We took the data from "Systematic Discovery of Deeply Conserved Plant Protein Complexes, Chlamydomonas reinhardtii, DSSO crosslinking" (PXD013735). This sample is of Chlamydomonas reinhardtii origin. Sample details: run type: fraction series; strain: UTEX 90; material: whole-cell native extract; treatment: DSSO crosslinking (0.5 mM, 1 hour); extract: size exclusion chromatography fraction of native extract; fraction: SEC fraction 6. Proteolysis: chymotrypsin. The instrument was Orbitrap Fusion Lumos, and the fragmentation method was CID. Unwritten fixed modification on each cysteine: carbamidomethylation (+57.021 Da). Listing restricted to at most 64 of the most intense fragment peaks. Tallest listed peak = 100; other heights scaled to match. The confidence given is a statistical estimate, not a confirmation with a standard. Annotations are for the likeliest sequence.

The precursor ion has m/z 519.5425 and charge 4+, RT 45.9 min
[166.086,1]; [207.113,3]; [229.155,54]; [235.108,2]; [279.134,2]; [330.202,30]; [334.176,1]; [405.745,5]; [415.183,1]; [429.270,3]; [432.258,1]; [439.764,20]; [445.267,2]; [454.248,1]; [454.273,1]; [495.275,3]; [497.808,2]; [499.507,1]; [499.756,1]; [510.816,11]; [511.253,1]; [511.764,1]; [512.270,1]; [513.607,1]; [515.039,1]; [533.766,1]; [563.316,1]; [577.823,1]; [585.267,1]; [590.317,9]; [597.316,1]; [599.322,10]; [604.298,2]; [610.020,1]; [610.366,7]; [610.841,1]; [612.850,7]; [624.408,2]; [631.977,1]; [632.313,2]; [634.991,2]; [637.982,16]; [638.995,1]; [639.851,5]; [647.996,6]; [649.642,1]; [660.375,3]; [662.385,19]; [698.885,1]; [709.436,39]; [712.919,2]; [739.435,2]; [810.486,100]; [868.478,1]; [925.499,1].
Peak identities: [(439.764, "y8^2"), (610.841, "y11^2 +IND"), (660.375, "y12^2 +V"), (599.322, "b10^2"), (590.317, "b10-18^2"), (515.039, "precursor-18^4")]
Candidate sequences:
* YRVHTVVINDPGRLISVH (confidence 60%)
* LVGSGVSLHTAQAAIAEAGLLP (confidence 10%)